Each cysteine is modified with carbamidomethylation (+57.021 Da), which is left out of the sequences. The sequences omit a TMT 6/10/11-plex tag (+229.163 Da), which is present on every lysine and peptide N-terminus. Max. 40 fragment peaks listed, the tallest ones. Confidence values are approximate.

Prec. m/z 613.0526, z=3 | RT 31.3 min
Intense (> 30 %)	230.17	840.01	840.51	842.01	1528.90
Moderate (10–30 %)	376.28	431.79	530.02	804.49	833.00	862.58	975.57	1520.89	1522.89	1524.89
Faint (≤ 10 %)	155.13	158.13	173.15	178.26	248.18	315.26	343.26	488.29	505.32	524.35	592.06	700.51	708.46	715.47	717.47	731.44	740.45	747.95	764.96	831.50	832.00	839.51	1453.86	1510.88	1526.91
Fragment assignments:
m/z 230.17: cleaved tag
m/z 315.26: a1
m/z 343.26: b1
m/z 376.28: y1
m/z 431.79: y3++
m/z 488.29: b4++
m/z 505.32: y2
m/z 700.51: b2
m/z 731.44: b6++
m/z 747.95: y6++
m/z 862.58: y3
m/z 975.57: b4
Possible identities:
1) IKCDKEK | confident
Modifications: only the fixed ones
Elemental formula: C70[13C]16H149N15[15N]4O21S
Calculated monoisotopic mass: 1836.1314 Da
Share of listed intensity explained: 25%
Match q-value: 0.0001
Organism: Cricetulus griseus
Observed mass: 1836.136 Da

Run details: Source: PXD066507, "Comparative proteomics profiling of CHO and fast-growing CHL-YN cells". This sample is of Cricetulus griseus origin. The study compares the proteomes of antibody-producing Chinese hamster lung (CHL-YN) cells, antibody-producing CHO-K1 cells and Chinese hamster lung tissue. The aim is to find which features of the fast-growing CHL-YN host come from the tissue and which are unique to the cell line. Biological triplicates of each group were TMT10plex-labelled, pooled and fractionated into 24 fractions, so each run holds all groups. Conditions of this sample: tmt channels: CHO-K1-IgG cells, CHL-YN-IgG cells, lung tissue (triplicates); fraction: 24. Cleaved with trypsin. Mass spectrometer: Orbitrap Fusion Lumos. Fragmentation method: HCD.